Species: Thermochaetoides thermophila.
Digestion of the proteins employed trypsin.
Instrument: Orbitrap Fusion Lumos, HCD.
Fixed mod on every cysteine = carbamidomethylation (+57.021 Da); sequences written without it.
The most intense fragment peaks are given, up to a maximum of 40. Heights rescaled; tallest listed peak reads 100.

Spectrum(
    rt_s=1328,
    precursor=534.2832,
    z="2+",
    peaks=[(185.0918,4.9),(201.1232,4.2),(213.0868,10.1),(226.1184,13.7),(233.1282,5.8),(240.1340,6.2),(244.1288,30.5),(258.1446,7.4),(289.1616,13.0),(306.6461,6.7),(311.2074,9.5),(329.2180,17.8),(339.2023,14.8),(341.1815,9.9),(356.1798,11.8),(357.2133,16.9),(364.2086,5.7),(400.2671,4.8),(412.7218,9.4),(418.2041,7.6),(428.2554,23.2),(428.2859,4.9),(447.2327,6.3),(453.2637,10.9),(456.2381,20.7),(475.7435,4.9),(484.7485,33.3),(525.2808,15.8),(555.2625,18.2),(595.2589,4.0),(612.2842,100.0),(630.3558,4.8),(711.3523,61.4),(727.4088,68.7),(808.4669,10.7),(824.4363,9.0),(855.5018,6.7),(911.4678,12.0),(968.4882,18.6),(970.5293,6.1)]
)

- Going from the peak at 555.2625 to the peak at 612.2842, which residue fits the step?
  Difference 57.0217, in line with glycine (G) (residue mass 57.0215).

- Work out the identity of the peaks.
  289.1616 y2 +NR; 418.2041 y3 +E; 555.2625 y4 +H; 612.2842 y5 +G; 306.6461 y5++; 711.3523 y6 +V; 356.1798 y6++; 824.4363 y7 +L; 412.7218 y7++; 911.4678 y8 +S; 456.2381 y8++; 968.4882 y9 +G; 484.7485 y9++; 244.1288 b3 +VGS; 357.2133 b4 +L; 595.2589 y5-NH3; 475.7435 y9-H2O++; 226.1184 b3-H2O; 339.2023 b4-H2O; 329.2180 a4; 525.2808 precursor-H2O++; 201.1232 internal SL; 240.1340 internal GSL-H2O; 258.1446 internal GSL

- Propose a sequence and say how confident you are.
  1. VGSLVGHENR, 99%

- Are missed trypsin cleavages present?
  None present.

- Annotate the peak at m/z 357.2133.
  m/z 357.2133 is labelled b4, which refers to the first 4 residues (VGSL), charge 1+.

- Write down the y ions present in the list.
  y2, y3, y4, y5, y6, y7, y8 and y9.